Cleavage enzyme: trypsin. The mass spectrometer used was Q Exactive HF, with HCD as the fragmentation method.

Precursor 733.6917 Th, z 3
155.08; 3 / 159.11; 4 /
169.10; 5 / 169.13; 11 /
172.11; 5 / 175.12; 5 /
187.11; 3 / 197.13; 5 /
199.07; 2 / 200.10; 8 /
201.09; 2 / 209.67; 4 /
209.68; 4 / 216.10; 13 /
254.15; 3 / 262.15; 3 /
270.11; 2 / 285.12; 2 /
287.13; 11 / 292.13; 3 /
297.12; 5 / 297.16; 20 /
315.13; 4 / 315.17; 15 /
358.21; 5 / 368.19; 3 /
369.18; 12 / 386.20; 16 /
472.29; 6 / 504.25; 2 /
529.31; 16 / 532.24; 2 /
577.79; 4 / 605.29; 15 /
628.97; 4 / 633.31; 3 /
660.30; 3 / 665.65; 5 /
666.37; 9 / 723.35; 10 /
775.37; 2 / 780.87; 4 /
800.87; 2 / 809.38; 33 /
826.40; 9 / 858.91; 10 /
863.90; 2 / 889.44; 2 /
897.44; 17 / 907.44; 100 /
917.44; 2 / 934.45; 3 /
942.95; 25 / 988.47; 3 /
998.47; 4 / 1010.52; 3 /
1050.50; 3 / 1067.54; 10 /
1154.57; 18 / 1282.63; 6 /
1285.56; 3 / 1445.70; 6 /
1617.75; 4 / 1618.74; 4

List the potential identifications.
VSQAPVGDYQSGIAC[+57.0215]HGPLSR (confidence 0.99)

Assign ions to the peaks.
internal GP at 155.08, a2+ at 159.11, b2-H2O+ at 169.10, internal PV-CO at 169.13, internal QA-CO at 172.11, y1+ at 175.12, b2+ at 187.11, internal PV at 197.13, internal QA at 200.10, internal SQ at 216.10, internal PVG at 254.15, y2+ at 262.15, internal SQA at 287.13, internal YQ at 292.13, b3-H2O+ at 297.16, b3+ at 315.17, y3-NH3+ at 358.21, b4-H2O+ at 368.19, b4-NH3+ at 369.18, b4+ at 386.20, y4+ at 472.29, y5+ at 529.31, internal PVGDY at 532.24, y11++ at 577.79, y18+++ at 628.97, y12-NH3++ at 633.31, internal PVGDYQ at 660.30, y6+ at 666.37, y13++ at 723.35, y14++ at 780.87, y15-NH3++ at 800.87, y15++ at 809.38, y7+ at 826.40, y16++ at 858.91, a9+ at 889.44, y8+ at 897.44, y17++ at 907.44, b9+ at 917.44, y18-NH3++ at 934.45, y18++ at 942.95, y19-NH3++ at 998.47, y9+ at 1010.52, y20++ at 1050.50, y10+ at 1067.54, y11+ at 1154.57, y12+ at 1282.63, y13+ at 1445.70, y15+ at 1617.75